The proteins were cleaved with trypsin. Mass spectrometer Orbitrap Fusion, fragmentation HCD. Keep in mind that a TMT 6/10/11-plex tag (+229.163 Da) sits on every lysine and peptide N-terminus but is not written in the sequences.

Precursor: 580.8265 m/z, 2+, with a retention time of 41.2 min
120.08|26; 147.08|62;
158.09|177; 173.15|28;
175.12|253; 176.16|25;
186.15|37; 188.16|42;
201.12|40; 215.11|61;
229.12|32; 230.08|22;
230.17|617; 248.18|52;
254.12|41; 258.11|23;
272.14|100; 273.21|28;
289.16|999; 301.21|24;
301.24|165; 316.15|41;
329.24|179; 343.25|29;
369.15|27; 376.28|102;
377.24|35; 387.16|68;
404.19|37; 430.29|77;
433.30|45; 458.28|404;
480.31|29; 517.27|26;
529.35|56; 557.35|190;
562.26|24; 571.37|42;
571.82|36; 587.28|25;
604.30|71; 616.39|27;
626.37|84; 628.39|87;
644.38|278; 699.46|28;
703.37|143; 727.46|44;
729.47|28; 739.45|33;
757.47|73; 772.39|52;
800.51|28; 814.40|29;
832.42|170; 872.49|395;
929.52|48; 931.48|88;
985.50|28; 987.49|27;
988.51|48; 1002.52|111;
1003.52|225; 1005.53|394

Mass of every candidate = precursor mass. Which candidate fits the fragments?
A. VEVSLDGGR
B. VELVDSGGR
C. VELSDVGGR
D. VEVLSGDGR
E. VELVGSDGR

Option A, VEVSLDGGR. Ion types: b and y; matched: 14 for A, 9 for B, 9 for C, 10 for D and 8 for E.

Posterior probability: 99%
Peak assignments:
| m/z | ion |
|---|---|
| 158.09 | y1-NH3 |
| 175.12 | y1 |
| 201.12 | internal SL |
| 215.11 | y2-NH3 |
| 229.12 | internal EV |
| 230.08 | internal DGG |
| 230.17 | cleaved tag |
| 272.14 | y3-NH3 |
| 289.16 | y3 |
| 301.24 | a1 |
| 316.15 | internal EVS |
| 329.24 | b1 |
| 387.16 | y4-NH3 |
| 404.19 | y4 |
| 430.29 | a2 |
| 458.28 | b2 |
| 517.27 | y5 |
| 529.35 | a3 |
| 557.35 | b3 |
| 571.82 | prec-H2O 2+ |
| 587.28 | y6-NH3 |
| 604.30 | y6 |
| 616.39 | a4 |
| 626.37 | b4-H2O |
| 644.38 | b4 |
| 703.37 | y7 |
| 729.47 | a5 |
| 739.45 | b5-H2O |
| 757.47 | b5 |
| 814.40 | y8-H2O |
| 832.42 | y8 |
| 872.49 | b6 |
| 929.52 | b7 |